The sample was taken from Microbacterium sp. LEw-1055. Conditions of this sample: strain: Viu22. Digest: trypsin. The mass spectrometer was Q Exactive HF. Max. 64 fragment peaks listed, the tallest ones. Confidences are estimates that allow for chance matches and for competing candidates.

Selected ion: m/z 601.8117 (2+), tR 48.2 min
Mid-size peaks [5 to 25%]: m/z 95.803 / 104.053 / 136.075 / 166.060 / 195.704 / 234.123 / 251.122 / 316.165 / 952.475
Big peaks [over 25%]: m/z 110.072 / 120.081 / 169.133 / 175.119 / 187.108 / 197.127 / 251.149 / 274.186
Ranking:
#1 LHTFSDLDVR (probable)
Precursor mass error: -0.2 ppm | Cleavages seen: 3 of 9 | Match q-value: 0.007 | Order not fixed by the main ion series: L1-H2, T3-D8
Explained peaks: 175.12: y1, 274.19: y2, 952.48: y8, 251.15: b2, 110.07: immonium H, 120.08: immonium F